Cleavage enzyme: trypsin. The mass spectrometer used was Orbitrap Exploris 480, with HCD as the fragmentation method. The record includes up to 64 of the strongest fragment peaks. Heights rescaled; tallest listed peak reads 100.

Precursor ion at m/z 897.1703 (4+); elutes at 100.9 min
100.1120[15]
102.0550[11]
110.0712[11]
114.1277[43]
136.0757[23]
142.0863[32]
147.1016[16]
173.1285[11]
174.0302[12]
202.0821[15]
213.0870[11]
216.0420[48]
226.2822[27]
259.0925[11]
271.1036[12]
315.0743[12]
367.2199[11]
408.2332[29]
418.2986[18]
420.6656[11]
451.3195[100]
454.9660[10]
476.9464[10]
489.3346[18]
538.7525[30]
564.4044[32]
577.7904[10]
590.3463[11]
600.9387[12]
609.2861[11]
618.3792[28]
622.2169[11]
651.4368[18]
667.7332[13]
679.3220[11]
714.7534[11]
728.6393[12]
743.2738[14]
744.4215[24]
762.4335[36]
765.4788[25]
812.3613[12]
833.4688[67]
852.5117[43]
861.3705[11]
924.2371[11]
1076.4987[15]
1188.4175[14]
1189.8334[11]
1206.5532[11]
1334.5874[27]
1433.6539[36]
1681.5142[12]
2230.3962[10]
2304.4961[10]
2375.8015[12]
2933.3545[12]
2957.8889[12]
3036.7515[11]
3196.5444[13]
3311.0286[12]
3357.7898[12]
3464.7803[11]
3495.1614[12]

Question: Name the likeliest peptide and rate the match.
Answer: [TMTpro]-LAEGSAY[Phospho]EEVPTSM[Oxidation]M[Oxidation]YSENDISNSIK[TMTpro], probability 0.99

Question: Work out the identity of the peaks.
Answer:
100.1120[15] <?>
102.0550[11] <imm. E>
110.0712[11] <?>
114.1277[43] <?>
136.0757[23] <imm. Y>
142.0863[32] <?>
147.1016[16] <?>
173.1285[11] <?>
174.0302[12] <?>
202.0821[15] <int SN>
213.0870[11] <?>
216.0420[48] <imm. Y(ph)>
226.2822[27] <?>
259.0925[11] <int EE>
271.1036[12] <?>
315.0743[12] <int AY[Phospho]>
367.2199[11] <?>
408.2332[29] <?>
418.2986[18] <b1>
420.6656[11] <?>
451.3195[100] <y1>
454.9660[10] <?>
476.9464[10] <?>
489.3346[18] <b2>
538.7525[30] <?>
564.4044[32] <y2>
577.7904[10] <?>
590.3463[11] <?>
600.9387[12] <?>
609.2861[11] <?>
618.3792[28] <b3>
622.2169[11] <?>
651.4368[18] <y3>
667.7332[13] <?>
679.3220[11] <?>
714.7534[11] <?>
728.6393[12] <?>
743.2738[14] <int PTSM[Oxidation]M[Oxidation]Y>
744.4215[24] <b5-H2O>
762.4335[36] <b5>
765.4788[25] <y4>
812.3613[12] <?>
833.4688[67] <b6>
852.5117[43] <y5>
861.3705[11] <?>
924.2371[11] <?>
1076.4987[15] <b7>
1188.4175[14] <?>
1189.8334[11] <?>
1206.5532[11] <?>
1334.5874[27] <b9>
1433.6539[36] <b10>
1681.5142[12] <?>
2230.3962[10] <?>
2304.4961[10] <?>
2375.8015[12] <?>
2933.3545[12] <?>
2957.8889[12] <?>
3036.7515[11] <?>
3196.5444[13] <?>
3311.0286[12] <?>
3357.7898[12] <?>
3464.7803[11] <?>
3495.1614[12] <?>

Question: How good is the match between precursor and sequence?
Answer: Expected m/z 897.1682; deviation +2.4 ppm.